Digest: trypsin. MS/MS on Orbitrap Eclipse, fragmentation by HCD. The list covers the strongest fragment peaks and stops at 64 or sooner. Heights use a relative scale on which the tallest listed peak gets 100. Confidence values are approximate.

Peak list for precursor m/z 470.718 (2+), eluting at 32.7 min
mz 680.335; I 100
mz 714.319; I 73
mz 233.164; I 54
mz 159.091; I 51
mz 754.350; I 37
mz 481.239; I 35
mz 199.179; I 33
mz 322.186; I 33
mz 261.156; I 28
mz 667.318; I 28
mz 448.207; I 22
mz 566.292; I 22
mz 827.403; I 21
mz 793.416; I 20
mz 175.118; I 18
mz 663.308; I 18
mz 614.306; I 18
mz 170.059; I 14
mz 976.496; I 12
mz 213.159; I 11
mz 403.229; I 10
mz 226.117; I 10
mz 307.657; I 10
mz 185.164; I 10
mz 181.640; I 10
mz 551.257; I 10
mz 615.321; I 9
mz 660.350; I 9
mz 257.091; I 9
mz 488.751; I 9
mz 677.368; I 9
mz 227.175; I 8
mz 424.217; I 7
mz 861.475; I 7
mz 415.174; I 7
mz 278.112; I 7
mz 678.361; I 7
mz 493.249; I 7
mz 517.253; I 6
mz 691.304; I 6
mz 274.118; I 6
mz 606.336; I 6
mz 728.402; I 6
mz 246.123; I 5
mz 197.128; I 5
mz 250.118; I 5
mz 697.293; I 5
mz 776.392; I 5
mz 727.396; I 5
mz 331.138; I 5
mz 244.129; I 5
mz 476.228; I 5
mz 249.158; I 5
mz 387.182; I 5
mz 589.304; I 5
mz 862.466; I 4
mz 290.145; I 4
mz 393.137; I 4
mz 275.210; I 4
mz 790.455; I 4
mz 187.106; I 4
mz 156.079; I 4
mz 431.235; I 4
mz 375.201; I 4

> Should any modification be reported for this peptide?
No, none.

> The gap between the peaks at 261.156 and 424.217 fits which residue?
The residue matching the gap of 163.061 is tyrosine (Y), residue mass 163.063.

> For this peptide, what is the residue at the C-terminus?
Residue: lysine (K).

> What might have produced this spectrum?
- WSWGYNK | 0.99

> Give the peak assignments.
159.09 Imm-W, 244.13 y_2-NH3, 246.12 a_2, 261.16 y_2, 274.12 b_2, 331.14 int(SWG), 424.22 y_3, 481.24 y_4, 667.32 y_5, 754.35 y_6